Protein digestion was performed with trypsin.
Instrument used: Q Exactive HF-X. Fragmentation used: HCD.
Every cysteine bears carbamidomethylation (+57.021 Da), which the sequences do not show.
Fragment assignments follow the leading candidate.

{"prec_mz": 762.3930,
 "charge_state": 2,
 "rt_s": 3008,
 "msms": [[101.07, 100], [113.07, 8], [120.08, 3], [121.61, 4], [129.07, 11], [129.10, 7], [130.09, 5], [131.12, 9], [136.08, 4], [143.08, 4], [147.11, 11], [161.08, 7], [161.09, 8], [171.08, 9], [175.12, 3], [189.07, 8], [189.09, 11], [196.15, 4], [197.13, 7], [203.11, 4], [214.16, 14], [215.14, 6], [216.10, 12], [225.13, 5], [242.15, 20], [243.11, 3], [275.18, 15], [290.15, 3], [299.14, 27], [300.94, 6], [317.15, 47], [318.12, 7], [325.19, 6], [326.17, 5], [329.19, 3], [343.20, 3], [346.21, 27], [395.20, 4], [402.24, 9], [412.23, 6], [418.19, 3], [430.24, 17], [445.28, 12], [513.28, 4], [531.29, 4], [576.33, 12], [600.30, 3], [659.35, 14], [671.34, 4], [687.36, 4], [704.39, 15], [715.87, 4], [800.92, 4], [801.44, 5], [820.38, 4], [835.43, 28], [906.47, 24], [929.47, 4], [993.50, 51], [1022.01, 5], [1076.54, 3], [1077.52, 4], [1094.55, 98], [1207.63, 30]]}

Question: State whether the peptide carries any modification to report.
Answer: No, nothing to report.

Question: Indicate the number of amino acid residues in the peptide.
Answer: Residue count: 15.

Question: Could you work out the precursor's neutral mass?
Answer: Applying (m/z − 1.00728) × 2 yields 1522.771 Da.

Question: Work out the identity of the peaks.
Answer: 147.11: y1 | 275.18: y3 | 346.21: y4 | 445.28: y5 | 576.33: y6 | 704.39: y7 | 835.43: y8 | 906.47: y9 | 993.50: y10 | 1094.55: y11 | 1207.63: y12 | 189.09: b2 | 317.15: b3 | 430.24: b4 | 531.29: b5 | 129.10: y1-H2O | 130.09: y1-NH3 | 329.19: y4-NH3 | 687.36: y7-NH3 | 1076.54: y11-H2O | 1077.52: y11-NH3 | 659.35: y13-H2O 2+ | 171.08: b2-H2O | 299.14: b3-H2O | 412.23: b4-H2O | 513.28: b5-H2O | 671.34: b7-H2O | 161.09: a2 | 402.24: a4 | 129.07: internal AG | 197.13: internal IT-H2O | 214.16: internal QI-CO | 215.14: internal IT | 216.10: internal SQ | 242.15: internal QI | 325.19: internal QIT-H2O | 343.20: internal QIT | 101.07: imm Q

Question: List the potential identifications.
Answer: TSQITSAMQMVAGAK [firm]

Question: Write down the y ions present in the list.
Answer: y1, y3, y4, y5, y6, y7, y8, y9, y10, y11 and y12.

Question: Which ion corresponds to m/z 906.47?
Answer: Identity of m/z 906.47: y9 - the last 9 residues (AMQMVAGAK), charge 1+.

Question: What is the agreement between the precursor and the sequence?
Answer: Theoretical m/z 762.3815; mass error +15.1 ppm.